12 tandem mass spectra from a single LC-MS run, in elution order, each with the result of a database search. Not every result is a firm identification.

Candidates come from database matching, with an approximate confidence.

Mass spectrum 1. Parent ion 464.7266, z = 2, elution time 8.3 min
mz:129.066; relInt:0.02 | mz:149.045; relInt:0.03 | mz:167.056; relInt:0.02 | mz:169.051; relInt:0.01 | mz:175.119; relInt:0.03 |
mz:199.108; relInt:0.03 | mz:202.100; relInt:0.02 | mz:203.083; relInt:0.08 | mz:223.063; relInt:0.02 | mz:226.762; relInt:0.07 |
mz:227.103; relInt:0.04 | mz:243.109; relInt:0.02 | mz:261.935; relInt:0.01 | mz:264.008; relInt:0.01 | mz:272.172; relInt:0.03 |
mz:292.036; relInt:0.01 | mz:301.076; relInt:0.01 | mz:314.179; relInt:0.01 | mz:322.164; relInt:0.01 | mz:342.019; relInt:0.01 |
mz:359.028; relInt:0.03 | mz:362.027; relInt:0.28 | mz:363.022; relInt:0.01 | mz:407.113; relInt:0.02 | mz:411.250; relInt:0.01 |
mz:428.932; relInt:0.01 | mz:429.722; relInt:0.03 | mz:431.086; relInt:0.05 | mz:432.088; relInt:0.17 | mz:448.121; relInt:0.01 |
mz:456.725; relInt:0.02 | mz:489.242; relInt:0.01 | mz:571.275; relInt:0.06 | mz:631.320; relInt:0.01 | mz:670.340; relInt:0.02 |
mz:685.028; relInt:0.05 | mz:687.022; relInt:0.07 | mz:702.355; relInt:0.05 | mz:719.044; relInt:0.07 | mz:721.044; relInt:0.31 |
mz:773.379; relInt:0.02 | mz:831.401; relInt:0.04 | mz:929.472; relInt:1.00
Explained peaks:
- 175.119: y1
- 489.242: y4
- 631.320: y6
- 702.355: y7
- 831.401: y8
- 227.103: b2
- 199.108: a2
Shortlist:
1. PEAAANAER (confidence 85%)
Modified residues: none
Molecular formula: C37H61N13O15
Error: -2.5 ppm
Share of listed intensity explained: 8%
Residues the ladder does not order: N6-E8

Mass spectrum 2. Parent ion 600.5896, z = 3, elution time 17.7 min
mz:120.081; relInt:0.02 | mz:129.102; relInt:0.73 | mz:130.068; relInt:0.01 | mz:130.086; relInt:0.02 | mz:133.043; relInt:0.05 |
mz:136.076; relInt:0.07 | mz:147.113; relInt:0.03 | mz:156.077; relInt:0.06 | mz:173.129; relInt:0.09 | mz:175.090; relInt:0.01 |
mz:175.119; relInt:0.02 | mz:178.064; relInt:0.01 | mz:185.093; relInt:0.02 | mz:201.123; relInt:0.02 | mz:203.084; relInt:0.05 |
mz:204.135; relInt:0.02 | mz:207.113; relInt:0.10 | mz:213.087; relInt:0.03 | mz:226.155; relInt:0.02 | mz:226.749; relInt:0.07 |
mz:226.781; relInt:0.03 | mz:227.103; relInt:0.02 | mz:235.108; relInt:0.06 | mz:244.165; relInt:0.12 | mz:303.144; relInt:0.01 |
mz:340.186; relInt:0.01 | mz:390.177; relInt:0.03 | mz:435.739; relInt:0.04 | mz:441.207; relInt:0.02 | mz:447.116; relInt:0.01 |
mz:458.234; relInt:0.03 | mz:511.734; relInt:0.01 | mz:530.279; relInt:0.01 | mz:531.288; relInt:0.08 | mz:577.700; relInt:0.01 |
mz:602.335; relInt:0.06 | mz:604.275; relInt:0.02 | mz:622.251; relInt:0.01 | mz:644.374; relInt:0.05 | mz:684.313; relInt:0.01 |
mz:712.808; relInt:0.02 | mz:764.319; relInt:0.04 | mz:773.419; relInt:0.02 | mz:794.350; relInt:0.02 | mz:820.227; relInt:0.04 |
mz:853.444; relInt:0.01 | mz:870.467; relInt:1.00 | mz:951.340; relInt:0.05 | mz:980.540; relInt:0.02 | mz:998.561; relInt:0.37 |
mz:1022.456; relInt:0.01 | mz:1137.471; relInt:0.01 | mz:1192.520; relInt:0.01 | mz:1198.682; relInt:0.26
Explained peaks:
- 147.113: y1
- 204.135: y2
- 622.251: y5
- 1022.456: y9
- 511.734: y9(2+)
- 1137.471: y10
- 684.313: y12(2+)
- 712.808: y13(2+)
- 794.350: y14(2+)
- 213.087: b2
- 129.102: y1-H2O
- 130.086: y1-NH3
- 185.093: a2
- 133.043: C(cam) immonium
- 136.076: Y immonium
Shortlist:
1. PDYGMVDNGTKC(cam)EEGK (confidence 90%)
Modified residues: carbamidomethylation on C12
Molecular formula: C73H114N20O29S2
Error: -1.8 ppm
Share of listed intensity explained: 27%
Residues the ladder does not order: P1-D2, M5-V6, N8-K11, C12-E14

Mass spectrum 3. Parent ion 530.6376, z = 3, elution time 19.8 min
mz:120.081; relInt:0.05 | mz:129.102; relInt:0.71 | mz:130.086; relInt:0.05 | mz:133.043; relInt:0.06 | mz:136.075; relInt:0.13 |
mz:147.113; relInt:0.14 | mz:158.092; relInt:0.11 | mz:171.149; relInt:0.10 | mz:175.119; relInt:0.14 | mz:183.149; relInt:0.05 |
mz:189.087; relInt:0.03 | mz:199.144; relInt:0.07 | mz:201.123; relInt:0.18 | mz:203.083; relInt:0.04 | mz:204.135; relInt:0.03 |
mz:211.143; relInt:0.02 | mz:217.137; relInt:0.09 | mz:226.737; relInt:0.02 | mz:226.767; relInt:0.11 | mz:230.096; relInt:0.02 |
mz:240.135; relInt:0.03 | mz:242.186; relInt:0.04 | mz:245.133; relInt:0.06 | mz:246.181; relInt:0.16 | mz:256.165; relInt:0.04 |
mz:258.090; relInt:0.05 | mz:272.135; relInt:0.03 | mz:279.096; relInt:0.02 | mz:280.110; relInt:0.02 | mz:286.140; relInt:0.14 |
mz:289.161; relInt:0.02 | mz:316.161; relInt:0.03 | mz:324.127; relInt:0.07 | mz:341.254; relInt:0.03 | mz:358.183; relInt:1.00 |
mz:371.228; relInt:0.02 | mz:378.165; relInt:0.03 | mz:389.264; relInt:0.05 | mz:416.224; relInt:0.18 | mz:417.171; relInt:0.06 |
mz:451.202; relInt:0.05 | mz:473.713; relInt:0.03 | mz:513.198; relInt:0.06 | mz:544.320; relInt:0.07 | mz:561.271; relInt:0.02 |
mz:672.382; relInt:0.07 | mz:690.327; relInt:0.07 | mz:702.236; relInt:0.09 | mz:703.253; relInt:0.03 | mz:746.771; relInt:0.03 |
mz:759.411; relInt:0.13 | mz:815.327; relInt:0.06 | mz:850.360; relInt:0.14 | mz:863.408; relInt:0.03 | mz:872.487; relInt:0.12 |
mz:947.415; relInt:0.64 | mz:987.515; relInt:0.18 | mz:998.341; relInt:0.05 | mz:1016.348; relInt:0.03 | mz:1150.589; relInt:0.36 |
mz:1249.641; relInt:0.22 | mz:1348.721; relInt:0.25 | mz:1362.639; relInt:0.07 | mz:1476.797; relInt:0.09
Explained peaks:
- 175.119: y1
- 416.224: y4
- 544.320: y5
- 672.382: y6
- 759.411: y7
- 872.487: y8
- 987.515: y9
- 1150.589: y10
- 1249.641: y11
- 1348.721: y12
- 1476.797: y13
- 242.186: b2
- 341.254: b3
- 158.092: y1-NH3
- 378.165: int(VYD)
- 136.075: Y immonium
Shortlist:
1. IKVVYDLSQKPGSR (confidence 99%)
Modified residues: none
Molecular formula: C71H120N20O21
Error: -1.7 ppm
Share of listed intensity explained: 30%
Residues the ladder does not order: P11-S13

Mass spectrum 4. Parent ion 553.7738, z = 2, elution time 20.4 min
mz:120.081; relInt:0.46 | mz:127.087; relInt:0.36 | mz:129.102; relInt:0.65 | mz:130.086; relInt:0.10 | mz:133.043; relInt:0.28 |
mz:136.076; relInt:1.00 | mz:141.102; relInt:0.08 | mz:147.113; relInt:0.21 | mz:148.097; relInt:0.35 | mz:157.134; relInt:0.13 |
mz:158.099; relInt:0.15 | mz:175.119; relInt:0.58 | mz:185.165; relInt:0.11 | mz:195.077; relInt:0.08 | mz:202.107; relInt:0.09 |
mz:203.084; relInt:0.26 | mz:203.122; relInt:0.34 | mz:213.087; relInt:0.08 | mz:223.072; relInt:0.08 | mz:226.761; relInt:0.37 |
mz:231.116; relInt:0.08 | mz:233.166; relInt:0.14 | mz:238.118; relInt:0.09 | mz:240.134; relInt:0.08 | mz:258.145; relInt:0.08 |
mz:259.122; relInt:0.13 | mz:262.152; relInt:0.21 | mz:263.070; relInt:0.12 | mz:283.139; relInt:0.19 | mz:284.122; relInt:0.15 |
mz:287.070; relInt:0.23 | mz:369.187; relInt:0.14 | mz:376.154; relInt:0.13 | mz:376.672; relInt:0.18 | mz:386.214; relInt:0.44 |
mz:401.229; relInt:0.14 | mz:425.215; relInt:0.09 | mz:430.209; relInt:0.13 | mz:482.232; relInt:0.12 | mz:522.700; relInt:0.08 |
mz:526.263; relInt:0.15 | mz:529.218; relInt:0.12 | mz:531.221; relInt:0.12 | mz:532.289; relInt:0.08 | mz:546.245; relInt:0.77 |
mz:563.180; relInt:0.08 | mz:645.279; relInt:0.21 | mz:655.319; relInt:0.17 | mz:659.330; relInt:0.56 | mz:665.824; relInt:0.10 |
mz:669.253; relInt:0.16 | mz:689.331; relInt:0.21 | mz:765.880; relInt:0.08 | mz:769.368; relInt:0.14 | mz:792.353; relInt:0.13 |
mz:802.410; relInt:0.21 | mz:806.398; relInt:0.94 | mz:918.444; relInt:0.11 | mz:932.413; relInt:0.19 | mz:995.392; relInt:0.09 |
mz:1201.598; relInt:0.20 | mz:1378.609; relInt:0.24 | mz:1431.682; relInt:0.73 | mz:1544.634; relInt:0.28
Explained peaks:
- 175.119: y1
- 386.214: y3
- 546.245: y4
- 659.330: y5
- 806.398: y6
- 369.187: y3-NH3
- 529.218: y4-NH3
- 283.139: b2-H2O
- 284.122: b2-NH3
- 430.209: b3-H2O
- 120.081: F immonium
- 133.043: C(cam) immonium
Shortlist:
1. (carb)-EKFIC(cam)PNR (confidence 85%)
Modified residues: carbamylation on the N-terminus and carbamidomethylation on C5
Molecular formula: C47H75N15O14S
Error: -0.7 ppm
Share of listed intensity explained: 32%
Residues the ladder does not order: E1-K2, P6-N7

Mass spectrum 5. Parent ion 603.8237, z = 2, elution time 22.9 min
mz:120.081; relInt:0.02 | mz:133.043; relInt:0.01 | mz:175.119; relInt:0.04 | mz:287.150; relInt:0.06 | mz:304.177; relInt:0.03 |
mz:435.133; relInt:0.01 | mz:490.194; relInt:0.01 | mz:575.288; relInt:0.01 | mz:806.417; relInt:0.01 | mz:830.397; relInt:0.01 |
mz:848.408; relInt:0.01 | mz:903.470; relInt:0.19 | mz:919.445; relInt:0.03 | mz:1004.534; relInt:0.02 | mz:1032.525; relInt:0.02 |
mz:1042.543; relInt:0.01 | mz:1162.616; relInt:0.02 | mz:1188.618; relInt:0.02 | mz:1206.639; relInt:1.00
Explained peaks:
- 175.119: y1
- 806.417: y7
- 903.470: y8
- 304.177: b2
- 848.408: b7
- 919.445: b8
- 1032.525: b9
- 1042.543: y9-NH3
- 287.150: b2-NH3
- 830.397: b7-H2O
- 1004.534: a9
- 1206.639: prec
- 120.081: F immonium
- 133.043: C(cam) immonium
Shortlist:
1. FRPSC(cam)VTALR (confidence 99%)
Modified residues: carbamidomethylation on C5
Molecular formula: C52H87N17O14S
Error: -0.9 ppm
Share of listed intensity explained: 95%
Residues the ladder does not order: F1-R2, S4-T7

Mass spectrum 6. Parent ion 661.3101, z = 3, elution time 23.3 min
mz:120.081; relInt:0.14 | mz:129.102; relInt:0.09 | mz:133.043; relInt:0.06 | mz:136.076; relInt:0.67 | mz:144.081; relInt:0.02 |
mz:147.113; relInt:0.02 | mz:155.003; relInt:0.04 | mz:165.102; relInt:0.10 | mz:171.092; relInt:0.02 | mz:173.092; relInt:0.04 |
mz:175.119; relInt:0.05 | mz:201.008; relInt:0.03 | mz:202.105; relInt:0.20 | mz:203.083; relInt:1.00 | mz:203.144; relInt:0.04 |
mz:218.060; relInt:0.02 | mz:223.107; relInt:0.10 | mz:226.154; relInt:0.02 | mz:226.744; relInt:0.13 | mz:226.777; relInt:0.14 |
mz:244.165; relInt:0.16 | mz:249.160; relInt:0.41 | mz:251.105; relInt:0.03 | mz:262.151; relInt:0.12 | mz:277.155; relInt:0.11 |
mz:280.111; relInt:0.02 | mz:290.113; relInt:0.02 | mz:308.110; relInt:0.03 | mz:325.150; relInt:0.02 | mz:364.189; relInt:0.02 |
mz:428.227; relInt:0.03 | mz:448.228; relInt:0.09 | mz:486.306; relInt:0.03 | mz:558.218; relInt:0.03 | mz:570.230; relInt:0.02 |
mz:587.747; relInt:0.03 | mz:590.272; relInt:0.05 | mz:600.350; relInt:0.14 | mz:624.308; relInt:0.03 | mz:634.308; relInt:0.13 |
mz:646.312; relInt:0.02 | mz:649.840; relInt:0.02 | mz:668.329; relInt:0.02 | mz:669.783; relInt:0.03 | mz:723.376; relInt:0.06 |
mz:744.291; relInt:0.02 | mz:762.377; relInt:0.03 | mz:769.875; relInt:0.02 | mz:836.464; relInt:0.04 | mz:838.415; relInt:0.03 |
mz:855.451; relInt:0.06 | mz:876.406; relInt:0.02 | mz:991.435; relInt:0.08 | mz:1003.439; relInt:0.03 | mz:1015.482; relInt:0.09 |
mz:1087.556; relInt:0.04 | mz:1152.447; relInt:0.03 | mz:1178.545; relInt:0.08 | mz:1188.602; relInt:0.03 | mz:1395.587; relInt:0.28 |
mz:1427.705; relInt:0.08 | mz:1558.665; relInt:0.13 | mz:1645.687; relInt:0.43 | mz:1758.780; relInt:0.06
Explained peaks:
- 175.119: y1
- 262.151: y2
- 624.308: y5
- 723.376: y6
- 836.464: y7
- 1087.556: y10
- 1188.602: y11
- 308.110: b2
- 649.840: y12-H2O(2+)
- 1427.705: y13-NH3
- 280.111: a2
- 120.081: F immonium
- 133.043: C(cam) immonium
Shortlist:
1. FC(cam)TQ(deam)QQTGGHLVSFQSR (confidence 35%)
2. FC(cam)TQQ(deam)QTGGHLVSFQSR (confidence 25%)
3. FC(cam)TQQQ(deam)TGGHLVSFQSR (confidence 20%)

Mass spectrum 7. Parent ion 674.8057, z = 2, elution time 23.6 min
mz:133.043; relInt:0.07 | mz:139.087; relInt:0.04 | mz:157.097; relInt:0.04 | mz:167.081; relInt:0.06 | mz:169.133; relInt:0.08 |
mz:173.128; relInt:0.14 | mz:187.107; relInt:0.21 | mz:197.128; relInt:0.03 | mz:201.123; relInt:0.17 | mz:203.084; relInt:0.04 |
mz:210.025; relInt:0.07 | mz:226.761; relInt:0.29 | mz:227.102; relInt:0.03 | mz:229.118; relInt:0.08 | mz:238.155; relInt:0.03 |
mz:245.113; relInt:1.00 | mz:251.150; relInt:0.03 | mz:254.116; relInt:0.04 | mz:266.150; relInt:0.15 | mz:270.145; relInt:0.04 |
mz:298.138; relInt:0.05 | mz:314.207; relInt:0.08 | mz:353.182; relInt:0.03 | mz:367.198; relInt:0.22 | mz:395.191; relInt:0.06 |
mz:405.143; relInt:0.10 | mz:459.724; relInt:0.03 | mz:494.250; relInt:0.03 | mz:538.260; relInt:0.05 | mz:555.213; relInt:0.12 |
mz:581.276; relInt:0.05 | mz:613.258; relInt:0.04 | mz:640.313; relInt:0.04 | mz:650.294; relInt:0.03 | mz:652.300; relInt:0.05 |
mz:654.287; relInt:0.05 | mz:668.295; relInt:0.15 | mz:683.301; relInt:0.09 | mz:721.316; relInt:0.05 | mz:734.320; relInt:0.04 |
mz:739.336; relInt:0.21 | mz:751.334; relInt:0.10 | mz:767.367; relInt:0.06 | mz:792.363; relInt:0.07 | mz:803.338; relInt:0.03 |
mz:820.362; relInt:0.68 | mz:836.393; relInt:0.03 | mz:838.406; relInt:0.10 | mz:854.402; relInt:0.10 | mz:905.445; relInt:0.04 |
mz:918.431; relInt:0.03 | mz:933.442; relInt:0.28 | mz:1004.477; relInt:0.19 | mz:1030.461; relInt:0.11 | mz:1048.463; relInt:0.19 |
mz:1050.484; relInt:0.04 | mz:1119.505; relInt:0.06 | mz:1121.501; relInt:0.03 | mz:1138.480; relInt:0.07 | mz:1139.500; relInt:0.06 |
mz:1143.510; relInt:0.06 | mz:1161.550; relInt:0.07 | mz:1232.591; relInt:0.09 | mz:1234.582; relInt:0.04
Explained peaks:
- 245.113: y2
- 405.143: y3
- 201.123: b2
- 314.207: b3
- 227.102: y2-H2O
- 173.128: a2
- 133.043: C(cam) immonium
Shortlist:
1. SIIAGNTDATC(cam)PE (confidence 55%)

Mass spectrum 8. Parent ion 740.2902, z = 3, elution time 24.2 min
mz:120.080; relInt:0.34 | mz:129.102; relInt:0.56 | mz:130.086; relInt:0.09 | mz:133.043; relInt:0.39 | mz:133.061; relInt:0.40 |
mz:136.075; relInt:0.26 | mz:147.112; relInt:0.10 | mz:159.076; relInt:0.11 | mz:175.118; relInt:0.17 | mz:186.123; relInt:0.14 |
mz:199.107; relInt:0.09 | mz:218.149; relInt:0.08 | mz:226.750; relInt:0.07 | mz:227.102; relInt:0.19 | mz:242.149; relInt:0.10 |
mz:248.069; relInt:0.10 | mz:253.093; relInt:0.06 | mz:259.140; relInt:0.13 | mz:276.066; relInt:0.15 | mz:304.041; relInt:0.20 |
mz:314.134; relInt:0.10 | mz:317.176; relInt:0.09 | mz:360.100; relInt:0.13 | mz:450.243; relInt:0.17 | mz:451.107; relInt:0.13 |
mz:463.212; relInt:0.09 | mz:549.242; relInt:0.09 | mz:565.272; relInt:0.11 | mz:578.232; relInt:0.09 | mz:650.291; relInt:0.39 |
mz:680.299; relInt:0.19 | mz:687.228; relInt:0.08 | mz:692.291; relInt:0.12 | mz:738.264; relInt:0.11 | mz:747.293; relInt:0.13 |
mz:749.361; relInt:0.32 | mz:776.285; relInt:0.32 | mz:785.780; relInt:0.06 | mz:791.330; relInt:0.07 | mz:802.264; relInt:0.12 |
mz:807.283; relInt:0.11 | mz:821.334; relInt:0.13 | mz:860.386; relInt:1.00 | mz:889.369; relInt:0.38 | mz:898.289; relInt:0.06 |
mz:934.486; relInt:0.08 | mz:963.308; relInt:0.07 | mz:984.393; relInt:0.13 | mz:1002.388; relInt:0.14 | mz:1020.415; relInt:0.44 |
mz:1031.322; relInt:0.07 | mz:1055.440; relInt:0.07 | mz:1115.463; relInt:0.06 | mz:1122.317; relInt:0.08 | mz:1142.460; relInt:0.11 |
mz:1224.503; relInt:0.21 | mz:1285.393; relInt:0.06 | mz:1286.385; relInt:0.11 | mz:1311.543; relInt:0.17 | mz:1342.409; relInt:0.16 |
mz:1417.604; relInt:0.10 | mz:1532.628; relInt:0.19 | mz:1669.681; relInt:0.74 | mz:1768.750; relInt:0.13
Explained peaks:
- 147.112: y1
- 218.149: y2
- 549.242: y5
- 650.291: y6
- 749.361: y7
- 934.486: y9
- 1417.604: y12
- 1532.628: y13
- 1669.681: y14
- 1768.750: y15
- 304.041: b2
- 451.107: b3
- 687.228: b5
- 802.264: b6
- 1122.317: b8
- 1285.393: b9
- 1342.409: b10
- 129.102: y1-H2O
- 130.086: y1-NH3
- 776.285: b12-H2O(2+)
- 120.080: F immonium
- 133.043: C(cam) immonium
- 136.075: Y immonium
Shortlist:
1. C(pyrocam)C(cam)FVHDC(cam)C(cam)YGKVTGC(cam)NAK (confidence 90%)
Modified residues: cyclised carbamidomethylation on C1, carbamidomethylation on C2, carbamidomethylation on C7, carbamidomethylation on C8 and carbamidomethylation on C15
Error: -1.6 ppm
Share of listed intensity explained: 44%
Residues the ladder does not order: C1-C2, G14-N16

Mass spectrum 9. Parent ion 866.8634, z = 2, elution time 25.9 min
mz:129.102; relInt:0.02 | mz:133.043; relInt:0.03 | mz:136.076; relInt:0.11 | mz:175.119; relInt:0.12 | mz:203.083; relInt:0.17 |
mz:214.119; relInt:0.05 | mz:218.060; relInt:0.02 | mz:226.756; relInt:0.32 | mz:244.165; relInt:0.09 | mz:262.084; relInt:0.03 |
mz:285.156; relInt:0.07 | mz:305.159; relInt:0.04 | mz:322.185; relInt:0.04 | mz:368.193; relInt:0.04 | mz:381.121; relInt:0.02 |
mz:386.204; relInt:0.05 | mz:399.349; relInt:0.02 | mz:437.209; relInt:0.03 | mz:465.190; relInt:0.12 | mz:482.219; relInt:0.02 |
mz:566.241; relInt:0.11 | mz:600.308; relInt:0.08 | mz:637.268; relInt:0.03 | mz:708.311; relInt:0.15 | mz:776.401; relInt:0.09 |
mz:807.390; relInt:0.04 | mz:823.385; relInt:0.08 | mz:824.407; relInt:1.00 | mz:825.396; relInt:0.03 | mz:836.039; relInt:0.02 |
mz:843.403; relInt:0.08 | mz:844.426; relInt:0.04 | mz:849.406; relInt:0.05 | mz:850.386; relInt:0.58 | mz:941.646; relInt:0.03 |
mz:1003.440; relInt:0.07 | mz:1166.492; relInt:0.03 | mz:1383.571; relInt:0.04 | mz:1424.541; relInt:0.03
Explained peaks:
- 244.165: y2
- 600.308: y7
- 843.403: y9
- 1003.440: y10
- 1166.492: y11
- 1383.571: y13
- 129.102: y1-H2O
- 133.043: C(cam) immonium
- 136.076: Y immonium
Shortlist:
1. VSYGC(cam)YC(cam)GWGGGGQPK (confidence 90%)
Modified residues: carbamidomethylation on C5 and carbamidomethylation on C7
Molecular formula: C75H105N21O23S2
Error: -0.6 ppm
Share of listed intensity explained: 14%
Residues the ladder does not order: V1-Y3, G4-C5, G8-W9, G10-Q14, P15-K16

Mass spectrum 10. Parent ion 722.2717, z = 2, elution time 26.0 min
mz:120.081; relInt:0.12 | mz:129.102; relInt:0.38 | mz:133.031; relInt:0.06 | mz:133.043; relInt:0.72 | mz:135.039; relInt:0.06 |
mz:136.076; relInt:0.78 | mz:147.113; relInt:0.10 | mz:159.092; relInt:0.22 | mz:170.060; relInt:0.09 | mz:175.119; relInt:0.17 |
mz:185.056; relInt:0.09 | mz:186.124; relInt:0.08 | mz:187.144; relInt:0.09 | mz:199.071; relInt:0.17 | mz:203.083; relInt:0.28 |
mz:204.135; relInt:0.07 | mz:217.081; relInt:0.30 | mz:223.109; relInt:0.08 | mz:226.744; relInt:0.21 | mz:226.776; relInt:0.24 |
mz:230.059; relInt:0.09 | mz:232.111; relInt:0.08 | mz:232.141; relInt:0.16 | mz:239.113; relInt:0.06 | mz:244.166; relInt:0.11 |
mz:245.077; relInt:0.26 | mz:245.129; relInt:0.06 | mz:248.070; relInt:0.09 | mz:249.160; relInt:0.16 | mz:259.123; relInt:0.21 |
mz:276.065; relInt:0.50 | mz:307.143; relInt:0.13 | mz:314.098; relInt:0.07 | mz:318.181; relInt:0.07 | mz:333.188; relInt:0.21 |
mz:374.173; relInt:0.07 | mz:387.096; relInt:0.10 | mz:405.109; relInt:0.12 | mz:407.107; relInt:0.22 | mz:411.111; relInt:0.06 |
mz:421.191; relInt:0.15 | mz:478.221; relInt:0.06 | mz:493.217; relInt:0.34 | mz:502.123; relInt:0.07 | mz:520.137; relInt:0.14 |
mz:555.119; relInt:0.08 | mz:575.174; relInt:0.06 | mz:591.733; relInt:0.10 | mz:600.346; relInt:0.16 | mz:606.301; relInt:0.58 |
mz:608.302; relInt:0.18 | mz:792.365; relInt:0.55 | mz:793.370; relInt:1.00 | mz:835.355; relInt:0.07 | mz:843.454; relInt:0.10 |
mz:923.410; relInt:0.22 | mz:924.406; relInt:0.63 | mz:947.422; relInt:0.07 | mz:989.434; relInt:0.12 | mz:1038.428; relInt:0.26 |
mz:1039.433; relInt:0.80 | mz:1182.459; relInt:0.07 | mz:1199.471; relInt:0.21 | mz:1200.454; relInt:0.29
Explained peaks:
- 175.119: y1
- 232.141: y2
- 333.188: y3
- 493.217: y4
- 606.301: y5
- 792.365: y7
- 923.410: y8
- 1038.428: y9
- 245.077: b2
- 405.109: b3
- 520.137: b4
- 387.096: b3-H2O
- 502.123: b4-H2O
- 217.081: a2
- 407.107: int(C(cam)DM)
- 133.043: C(cam) immonium
- 793.370: y7 isotope
- 924.406: y8 isotope
- 1039.433: y9 isotope
Shortlist:
1. DEC(cam)DMADLC(cam)TGR selected as M+1 (confidence 99%)
Modified residues: carbamidomethylation on C3 and carbamidomethylation on C9
Molecular formula: C53H87N17O24S3
Share of listed intensity explained: 51%
Residues the ladder does not order: D1-E2, A6-D7

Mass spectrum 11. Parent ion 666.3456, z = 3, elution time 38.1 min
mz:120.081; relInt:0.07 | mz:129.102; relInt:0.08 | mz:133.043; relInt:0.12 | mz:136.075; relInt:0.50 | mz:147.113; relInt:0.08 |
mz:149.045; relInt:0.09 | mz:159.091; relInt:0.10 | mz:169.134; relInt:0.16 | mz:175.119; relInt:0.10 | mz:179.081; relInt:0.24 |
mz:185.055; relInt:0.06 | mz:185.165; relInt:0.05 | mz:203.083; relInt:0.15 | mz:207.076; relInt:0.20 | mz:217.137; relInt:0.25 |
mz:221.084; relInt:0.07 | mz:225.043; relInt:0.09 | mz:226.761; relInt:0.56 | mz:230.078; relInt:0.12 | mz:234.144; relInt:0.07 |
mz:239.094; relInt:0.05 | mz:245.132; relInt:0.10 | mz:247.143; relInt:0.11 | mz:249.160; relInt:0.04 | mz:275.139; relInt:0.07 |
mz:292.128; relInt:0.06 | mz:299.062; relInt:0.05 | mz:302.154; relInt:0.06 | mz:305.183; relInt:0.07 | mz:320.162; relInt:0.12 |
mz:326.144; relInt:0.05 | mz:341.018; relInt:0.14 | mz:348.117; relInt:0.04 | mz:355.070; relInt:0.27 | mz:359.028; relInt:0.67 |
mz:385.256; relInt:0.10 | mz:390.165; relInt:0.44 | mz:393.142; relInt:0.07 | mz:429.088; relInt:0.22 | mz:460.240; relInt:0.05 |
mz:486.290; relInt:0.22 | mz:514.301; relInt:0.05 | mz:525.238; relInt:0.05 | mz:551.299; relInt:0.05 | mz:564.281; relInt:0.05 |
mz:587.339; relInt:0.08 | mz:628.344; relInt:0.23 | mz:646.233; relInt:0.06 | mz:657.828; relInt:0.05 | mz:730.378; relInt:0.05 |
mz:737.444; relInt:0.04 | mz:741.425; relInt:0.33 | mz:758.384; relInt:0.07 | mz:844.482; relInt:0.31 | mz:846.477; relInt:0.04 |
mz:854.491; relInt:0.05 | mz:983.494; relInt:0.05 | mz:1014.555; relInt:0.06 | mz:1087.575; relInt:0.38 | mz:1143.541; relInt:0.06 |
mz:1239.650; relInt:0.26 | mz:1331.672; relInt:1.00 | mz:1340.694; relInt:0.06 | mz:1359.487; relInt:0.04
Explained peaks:
- 175.119: y1
- 385.256: y3
- 514.301: y4
- 628.344: y5
- 741.425: y6
- 1014.555: y8
- 1239.650: y10
- 1340.694: y11
- 207.076: b1
- 320.162: b2
- 758.384: b6
- 983.494: b8
- 1143.541: b9
- 730.378: y12-H2O(2+)
- 302.154: b2-H2O
- 179.081: a1
- 326.144: int(SHT)
- 133.043: C(cam) immonium
- 136.075: Y immonium
Shortlist:
1. (carb)-YLISHTPQC(cam)ILNEPLR (confidence 90%)
Modified residues: carbamylation on the N-terminus and carbamidomethylation on C9
Molecular formula: C88H141N25O26S
Error: -2.5 ppm
Share of listed intensity explained: 28%
Residues the ladder does not order: I3-H5, P7-Q8, P14-L15

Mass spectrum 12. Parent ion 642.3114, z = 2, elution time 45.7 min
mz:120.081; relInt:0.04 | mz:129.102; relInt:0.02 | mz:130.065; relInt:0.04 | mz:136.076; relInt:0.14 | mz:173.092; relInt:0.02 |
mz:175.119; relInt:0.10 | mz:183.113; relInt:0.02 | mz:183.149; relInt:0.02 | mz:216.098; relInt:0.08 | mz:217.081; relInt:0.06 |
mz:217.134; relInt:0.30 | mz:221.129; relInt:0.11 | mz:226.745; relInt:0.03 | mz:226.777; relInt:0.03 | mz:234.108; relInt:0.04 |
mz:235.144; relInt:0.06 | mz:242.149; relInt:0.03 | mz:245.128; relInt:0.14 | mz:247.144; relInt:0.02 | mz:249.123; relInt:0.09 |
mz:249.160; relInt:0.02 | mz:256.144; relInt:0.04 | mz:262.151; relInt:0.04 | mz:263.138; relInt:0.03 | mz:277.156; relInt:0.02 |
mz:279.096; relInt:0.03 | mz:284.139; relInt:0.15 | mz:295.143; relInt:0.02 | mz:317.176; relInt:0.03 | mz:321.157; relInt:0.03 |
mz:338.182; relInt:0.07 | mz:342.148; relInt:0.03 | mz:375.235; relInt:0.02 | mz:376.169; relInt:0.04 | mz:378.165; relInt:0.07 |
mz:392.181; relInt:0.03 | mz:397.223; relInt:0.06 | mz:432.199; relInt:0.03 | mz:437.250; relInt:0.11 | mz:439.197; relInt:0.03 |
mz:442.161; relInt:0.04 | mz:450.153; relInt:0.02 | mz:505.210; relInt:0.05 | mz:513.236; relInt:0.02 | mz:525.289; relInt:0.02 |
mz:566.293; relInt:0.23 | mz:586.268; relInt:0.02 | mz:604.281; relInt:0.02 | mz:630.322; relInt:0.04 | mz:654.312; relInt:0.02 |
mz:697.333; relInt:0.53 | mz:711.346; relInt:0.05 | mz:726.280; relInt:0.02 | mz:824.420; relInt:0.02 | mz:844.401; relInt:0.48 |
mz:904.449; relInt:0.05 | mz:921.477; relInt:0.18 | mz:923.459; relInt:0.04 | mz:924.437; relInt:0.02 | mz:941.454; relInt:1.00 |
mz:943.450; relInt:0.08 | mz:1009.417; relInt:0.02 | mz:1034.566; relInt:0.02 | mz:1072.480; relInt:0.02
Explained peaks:
- 234.108: y2
- 630.322: y5
- 263.138: b2
- 378.165: b3
- 654.312: b5
- 216.098: y2-H2O
- 217.081: y2-NH3
- 245.128: b2-H2O
- 235.144: a2
- 136.076: Y immonium
Shortlist:
1. VYDYLPWIQS (confidence 40%)

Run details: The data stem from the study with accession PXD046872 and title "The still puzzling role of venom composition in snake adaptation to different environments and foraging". Venoms from five sympatric pit viper species (Bothrocophias hyoprora, Bothrops taeniatus, Bothrops bilineatus smaragdinus, Bothrops brazili, Bothrops atrox) collected in the wild in the Amazon rainforest were compared. The aim was to see whether venom composition relates to arboreal versus terrestrial habitat or to species dispersal. Venom gland transcriptomes served as the database for shotgun proteomics of venoms pooled per species, each injected three times. Proteolysis: trypsin. Analysis was carried out on Orbitrap Exploris 480.